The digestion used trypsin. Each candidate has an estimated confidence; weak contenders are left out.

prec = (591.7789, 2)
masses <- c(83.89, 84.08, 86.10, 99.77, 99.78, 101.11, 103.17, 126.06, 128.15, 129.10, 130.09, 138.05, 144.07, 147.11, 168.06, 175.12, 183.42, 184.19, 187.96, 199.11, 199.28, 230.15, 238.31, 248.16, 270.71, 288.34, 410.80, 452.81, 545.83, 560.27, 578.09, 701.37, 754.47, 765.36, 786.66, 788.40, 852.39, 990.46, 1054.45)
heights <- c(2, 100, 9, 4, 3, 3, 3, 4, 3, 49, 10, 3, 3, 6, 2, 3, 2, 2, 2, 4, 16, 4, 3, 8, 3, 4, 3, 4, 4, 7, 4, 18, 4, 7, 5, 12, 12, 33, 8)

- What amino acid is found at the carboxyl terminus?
  K, that is, lysine.

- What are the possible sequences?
  1. KSDSPM[Oxidation]C[Carbamidomethyl]ITK (0.99)

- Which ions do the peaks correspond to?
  {"147.11": "y1+", "248.16": "y2+", "765.36": "y6+", "852.39": "y7+", "1054.45": "y9+", "129.10": "y1-H2O+", "130.09": "y1-NH3+", "230.15": "y2-H2O+", "701.37": "y6-CH4SO+", "788.40": "y7-CH4SO+", "990.46": "y9-CH4SO+", "199.11": "b2-NH3+", "101.11": "a1+", "84.08": "imm K-NH3", "86.10": "imm L/I"}

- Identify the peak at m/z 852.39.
  That's y7+ at m/z 852.39, in other words the last 7 residues (SPMCITK), charge 1+.

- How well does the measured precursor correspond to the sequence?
  m/z (calc) = 591.7783; error = +1.0 ppm.

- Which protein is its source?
  Tr-type G domain-containing protein (A0A5K4F8X9), residues 768 to 777.

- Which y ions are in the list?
  y1, y2, y6, y7 and y9.